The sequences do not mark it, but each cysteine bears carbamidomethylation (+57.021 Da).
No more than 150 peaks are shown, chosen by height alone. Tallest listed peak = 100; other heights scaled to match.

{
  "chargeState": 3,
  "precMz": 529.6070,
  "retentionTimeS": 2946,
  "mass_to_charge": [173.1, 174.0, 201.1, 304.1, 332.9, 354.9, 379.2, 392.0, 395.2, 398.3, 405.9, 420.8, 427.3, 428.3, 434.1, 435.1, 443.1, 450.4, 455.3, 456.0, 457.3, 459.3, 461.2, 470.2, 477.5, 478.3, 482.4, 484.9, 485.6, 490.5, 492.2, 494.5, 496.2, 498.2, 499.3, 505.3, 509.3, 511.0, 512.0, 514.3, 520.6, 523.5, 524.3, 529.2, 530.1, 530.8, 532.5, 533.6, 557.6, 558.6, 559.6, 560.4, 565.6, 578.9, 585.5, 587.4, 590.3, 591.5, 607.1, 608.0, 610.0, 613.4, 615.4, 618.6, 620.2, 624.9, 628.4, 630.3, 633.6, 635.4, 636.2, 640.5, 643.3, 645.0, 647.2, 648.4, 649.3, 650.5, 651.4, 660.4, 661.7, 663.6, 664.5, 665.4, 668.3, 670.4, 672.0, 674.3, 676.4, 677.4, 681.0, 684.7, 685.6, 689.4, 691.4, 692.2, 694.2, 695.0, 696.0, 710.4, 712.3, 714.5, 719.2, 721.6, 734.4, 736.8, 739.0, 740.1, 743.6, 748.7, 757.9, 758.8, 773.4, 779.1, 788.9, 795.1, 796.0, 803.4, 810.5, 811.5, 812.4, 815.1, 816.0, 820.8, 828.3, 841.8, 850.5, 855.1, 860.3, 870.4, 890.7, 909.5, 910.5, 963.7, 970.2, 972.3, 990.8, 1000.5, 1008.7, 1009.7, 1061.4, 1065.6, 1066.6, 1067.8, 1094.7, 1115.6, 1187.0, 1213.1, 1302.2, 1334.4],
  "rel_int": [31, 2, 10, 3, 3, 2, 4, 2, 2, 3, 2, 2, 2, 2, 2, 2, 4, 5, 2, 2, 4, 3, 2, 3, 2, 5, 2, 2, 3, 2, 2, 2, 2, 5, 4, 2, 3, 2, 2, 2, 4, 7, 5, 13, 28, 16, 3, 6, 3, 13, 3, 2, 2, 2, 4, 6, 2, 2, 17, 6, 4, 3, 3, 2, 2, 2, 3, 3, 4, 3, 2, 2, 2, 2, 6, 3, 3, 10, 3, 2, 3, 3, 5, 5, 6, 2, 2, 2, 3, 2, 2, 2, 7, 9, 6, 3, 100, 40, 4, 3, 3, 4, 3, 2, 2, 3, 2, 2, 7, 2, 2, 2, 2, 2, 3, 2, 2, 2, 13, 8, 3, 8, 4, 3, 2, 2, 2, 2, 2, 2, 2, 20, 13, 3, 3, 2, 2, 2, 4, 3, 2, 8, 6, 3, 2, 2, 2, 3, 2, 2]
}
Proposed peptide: TVSSFGVVYDQEKK
Reliability: 99%
Other candidates: none
Matched intensity: 32%
Bonds covered: 6 of 13
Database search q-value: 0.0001
Protein: Chromodomain-helicase-DNA-binding protein 6 (CHD6, Q8TD26)
Taxon: Homo sapiens
Observed mass: 1585.799 Da
Stretches of unproven order: T1-V2, G6-V7, Y9-K14
Identified fragments:
810.5,y6+
909.5,y7+
455.3,y7++
1065.6,y9+
607.1,y10++
650.5,y11++
694.2,y12++
201.1,b2+
173.1,a2+
811.5,y6+ isotope
910.5,y7+ isotope
1066.6,y9+ isotope

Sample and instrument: Species sampled: Homo sapiens. Experimental condition: strain: HEK293 Flp-In T-REx; material: centrosome-nucleus complexes; extract: streptavidin pull-down (BioID). The peptides come from proteins digested with trypsin. MS2 spectra: CID, acquired on Orbitrap Fusion. The fragment scans are low resolution (about ±0.5 m/z).